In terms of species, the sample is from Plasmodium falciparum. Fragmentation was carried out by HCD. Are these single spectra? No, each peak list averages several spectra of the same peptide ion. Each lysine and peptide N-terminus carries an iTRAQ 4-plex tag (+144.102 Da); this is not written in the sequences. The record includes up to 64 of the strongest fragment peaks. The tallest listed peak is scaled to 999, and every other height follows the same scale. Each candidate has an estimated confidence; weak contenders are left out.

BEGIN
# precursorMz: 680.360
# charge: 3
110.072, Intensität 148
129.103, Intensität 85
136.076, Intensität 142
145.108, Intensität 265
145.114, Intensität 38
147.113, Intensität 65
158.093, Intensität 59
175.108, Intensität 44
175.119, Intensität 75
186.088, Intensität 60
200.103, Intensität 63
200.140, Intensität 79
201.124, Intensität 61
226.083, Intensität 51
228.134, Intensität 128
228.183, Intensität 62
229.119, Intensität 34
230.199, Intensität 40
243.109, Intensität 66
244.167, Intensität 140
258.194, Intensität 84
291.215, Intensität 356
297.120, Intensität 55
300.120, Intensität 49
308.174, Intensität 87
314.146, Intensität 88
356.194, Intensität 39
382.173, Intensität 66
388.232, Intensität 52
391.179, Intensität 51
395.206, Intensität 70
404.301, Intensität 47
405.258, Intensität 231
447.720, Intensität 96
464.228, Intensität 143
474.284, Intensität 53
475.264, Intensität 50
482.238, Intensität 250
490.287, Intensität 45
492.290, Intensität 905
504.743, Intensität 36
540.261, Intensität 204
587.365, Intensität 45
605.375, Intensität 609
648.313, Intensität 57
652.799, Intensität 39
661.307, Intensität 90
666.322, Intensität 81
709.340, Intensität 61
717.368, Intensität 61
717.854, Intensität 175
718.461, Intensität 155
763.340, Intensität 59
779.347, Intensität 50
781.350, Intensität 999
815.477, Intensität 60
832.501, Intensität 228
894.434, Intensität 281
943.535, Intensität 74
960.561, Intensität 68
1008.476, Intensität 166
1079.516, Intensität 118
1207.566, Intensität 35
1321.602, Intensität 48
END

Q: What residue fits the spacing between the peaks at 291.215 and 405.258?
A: The match is asparagine (N): gap 114.043, residue mass 114.043.

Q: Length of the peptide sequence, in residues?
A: A total of 16 residues.

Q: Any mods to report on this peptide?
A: The answer is no.

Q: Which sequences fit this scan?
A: YSSPSDINAQNLISNK [almost certain, 99%]

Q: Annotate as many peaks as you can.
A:
136.076 Y immonium
145.108 intact tag
158.093 int(NA-CO)
186.088 int(NA)
200.103 int(AQ)
200.140 int(IN-CO)
201.124 int(IS)
228.134 int(IN)
229.119 int(DI)
243.109 int(QN)
291.215 y1
300.120 int(PSD)
308.174 b1
314.146 int(NAQ)
356.194 int(QNL)
388.232 y2-NH3
395.206 b2
405.258 y2
464.228 b3-H2O
474.284 y3-H2O
475.264 y3-NH3
482.238 b3
492.290 y3
587.365 y4-H2O
605.375 y4
648.313 b5-H2O
666.322 b5
718.461 y5
763.340 b6-H2O
781.350 b6
815.477 y6-NH3
832.501 y6
894.434 b7
943.535 y7-NH3
960.561 y7
1008.476 b8
1079.516 b9
1207.566 b10

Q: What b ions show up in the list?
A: b1, b2, b3, b5, b6, b7, b8, b9 and b10.

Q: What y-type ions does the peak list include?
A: y1, y2, y3, y4, y5, y6 and y7.

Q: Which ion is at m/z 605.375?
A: m/z: 605.375 | Ion: y4 | Description: the last 4 residues (ISNK), charge 1+